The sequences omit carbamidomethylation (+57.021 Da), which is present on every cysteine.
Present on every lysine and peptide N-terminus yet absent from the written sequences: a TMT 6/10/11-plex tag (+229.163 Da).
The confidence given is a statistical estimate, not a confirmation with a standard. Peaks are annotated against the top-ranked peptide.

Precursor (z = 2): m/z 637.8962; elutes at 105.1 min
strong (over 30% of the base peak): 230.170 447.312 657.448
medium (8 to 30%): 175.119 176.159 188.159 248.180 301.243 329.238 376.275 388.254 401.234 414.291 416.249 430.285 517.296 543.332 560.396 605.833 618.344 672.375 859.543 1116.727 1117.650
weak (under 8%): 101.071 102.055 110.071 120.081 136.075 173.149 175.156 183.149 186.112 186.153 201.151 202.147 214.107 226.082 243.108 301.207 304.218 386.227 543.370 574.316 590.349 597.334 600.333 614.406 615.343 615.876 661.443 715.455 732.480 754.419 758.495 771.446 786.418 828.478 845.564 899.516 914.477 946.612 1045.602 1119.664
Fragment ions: 230.17 [tag ion], 376.28 [y1], 388.25 [a1], 416.25 [b1], 430.29 [y2-NH3], 447.31 [y2], 517.30 [b2], 543.37 [y3-NH3], 560.40 [y3], 590.35 [a3], 600.33 [b3-H2O], 618.34 [b3], 657.45 [y4], 758.50 [y5], 828.48 [b5], 859.54 [y6], 899.52 [b6]
Possible identities:
* WTTPLAK [0.99]
Molecular formula: C55[13C]8H101N11[15N]2O14
Calculated monoisotopic mass: 1273.7800 Da
Mass error: -1.7 ppm
Matched intensity: 51%
Cleavages seen: 6 of 6
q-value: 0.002
Protein's organism: Mus musculus
Specificity: one end was not made by the enzyme

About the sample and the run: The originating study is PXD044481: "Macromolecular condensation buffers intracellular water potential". The sample material stems from Mus musculus. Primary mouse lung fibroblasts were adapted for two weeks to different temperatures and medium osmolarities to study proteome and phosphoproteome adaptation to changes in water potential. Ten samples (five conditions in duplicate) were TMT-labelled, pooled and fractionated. Proteins were digested with trypsin. These are HCD spectra acquired on Q Exactive.